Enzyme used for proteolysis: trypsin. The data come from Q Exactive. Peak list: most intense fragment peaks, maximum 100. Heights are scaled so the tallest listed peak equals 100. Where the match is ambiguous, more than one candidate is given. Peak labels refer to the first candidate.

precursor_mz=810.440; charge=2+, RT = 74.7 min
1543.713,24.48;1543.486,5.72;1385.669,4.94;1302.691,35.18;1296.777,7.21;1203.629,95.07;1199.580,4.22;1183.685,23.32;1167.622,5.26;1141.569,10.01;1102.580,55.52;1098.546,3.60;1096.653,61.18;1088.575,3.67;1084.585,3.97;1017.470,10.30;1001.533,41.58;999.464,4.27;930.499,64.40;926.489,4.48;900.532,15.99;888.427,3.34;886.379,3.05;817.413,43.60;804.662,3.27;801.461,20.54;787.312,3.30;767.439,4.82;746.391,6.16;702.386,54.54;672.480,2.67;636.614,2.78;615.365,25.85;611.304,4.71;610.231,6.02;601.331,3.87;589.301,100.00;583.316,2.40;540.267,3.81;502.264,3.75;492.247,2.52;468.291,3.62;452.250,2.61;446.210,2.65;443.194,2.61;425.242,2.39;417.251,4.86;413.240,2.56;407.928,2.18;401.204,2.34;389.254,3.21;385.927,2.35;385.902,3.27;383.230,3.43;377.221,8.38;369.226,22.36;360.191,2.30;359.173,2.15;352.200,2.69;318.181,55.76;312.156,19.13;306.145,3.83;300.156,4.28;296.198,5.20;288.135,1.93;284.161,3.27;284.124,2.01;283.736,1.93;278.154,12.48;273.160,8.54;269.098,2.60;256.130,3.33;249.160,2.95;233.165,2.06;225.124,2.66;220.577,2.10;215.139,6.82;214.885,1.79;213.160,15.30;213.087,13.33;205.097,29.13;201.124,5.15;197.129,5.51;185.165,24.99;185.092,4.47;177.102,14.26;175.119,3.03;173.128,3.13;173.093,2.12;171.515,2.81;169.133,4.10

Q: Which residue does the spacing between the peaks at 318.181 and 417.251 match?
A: Difference 99.070, in line with valine (V) (residue mass 99.068).

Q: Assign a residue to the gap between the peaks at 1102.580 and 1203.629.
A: Gap of 101.049 observed, consistent with residue mass 101.048 for threonine (T).

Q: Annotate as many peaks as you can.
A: y5 589.301; y11 1203.629; y8 930.499; b3 318.181; y10 1102.580; y6 702.386; y7 817.413; y9 1001.533; y12 1302.691; b2 205.097; IV-CO internal 185.165; PDV internal 312.156; IV internal 213.160; a2 177.102; PD internal 213.087; y2 278.154; y3 377.221; VT internal 201.124; b4 417.251; PD-CO internal 185.092; ALD internal 300.156; b6-H2O 601.331; a4 389.254; VT-CO internal 173.128; PDVM internal 443.194; ALDL internal 413.240; y4 492.247; LPDV internal 425.242; TALD internal 401.204; y3-NH3 360.191; TA internal 173.093

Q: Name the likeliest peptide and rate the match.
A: GFIVTTALDLPDVMK - 0.99

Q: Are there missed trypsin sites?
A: No missed sites.